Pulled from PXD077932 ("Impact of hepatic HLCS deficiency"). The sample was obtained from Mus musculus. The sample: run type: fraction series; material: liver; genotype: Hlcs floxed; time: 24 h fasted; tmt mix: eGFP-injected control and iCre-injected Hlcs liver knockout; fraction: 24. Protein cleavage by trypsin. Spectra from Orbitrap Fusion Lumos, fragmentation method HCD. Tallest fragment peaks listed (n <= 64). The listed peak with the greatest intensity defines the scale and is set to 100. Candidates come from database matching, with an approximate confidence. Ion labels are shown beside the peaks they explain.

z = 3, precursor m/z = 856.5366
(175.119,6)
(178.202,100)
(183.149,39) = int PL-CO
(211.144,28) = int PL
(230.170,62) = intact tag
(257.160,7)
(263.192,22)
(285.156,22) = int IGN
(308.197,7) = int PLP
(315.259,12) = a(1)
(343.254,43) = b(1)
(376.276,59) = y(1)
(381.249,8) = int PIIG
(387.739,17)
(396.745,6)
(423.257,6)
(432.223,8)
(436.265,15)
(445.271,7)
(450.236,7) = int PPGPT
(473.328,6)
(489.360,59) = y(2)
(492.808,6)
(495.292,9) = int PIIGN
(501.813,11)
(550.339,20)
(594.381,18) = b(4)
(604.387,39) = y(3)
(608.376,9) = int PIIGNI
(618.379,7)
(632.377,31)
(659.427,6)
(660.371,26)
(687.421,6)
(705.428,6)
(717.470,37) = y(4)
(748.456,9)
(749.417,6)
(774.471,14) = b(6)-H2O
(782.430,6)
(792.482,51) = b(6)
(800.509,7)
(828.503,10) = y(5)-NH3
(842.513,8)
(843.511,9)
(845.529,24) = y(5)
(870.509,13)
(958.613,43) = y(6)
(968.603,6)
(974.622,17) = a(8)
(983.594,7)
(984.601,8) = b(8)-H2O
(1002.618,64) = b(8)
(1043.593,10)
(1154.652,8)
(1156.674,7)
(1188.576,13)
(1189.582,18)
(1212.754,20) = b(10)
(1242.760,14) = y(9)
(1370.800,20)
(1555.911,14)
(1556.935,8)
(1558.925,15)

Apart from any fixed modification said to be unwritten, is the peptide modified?
Yes. To be listed: a TMT 6/10/11-plex tag on the N-terminus and a TMT 6/10/11-plex tag on K20.

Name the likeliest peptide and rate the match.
{"[+229.1629]-LPPGPTPLPIIGNILQLDLK[+229.1629]": "99%"}

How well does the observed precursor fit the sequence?
Calculated m/z 856.5362 implies an error of +0.5 ppm.

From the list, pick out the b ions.
b1, b4, b6, b8 and b10.

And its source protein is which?
Cytochrome P450 2C44 (Cyp2c23, E9Q5K4), residues 33 to 52 (not unique: other genes encoding it, 2).